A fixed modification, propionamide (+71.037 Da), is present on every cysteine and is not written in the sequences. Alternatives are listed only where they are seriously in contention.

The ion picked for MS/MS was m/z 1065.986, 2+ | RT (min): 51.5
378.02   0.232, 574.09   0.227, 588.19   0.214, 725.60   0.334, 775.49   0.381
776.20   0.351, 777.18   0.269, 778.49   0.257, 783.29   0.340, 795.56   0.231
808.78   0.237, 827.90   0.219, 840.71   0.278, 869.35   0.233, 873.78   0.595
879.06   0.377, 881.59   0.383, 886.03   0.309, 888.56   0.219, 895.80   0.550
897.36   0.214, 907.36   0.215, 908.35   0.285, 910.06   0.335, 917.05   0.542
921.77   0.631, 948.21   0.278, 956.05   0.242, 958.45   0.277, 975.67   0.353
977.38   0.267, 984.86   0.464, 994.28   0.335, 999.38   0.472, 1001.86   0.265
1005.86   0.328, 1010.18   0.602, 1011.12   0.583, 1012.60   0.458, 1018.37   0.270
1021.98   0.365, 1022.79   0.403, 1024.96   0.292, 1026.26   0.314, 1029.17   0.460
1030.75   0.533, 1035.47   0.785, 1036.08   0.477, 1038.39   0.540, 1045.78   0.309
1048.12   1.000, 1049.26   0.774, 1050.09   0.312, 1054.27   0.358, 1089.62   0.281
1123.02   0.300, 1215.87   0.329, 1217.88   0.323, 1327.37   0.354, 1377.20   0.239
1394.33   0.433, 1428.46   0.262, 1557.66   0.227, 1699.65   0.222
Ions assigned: 574.09: y5 | 879.06: y15++ | 1428.46: b13 | 1557.66: b14 | 1699.65: b16
Call: GFAVLEYETAEM[Oxidation]AEAAQER
Posterior probability: 0.90
Not ruled out: -
Mods: oxidation on M12 | Molecular formula: C91H139N23O34S | Theoretical neutral mass: 2129.9576 Da | Explained intensity: 6% | Backbone bonds with an ion: 4 of 18 | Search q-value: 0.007 | Precursor neutral mass: 2129.957 Da | Stretches of unproven order: G1-V4, L5-A13, Q17-R19

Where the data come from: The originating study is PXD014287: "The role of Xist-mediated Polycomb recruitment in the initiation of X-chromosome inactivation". Sample from Mus musculus. Recorded for this sample: strain: male embryonic stem cells, Xist-TetOP; material: differentiating embryonic stem cells; treatment: doxycycline (Xist induction); dose: 1.5 µg/ml; time: day 3 of differentiation; medium: LIF withdrawal differentiation medium (DMEM, 10% FBS); extract: Xist ChIRP pull-down, SDS-PAGE separated. The digestion used trypsin. Which instrument? LTQ Orbitrap Velos. MS2 resolution: low (0.5 m/z tolerance).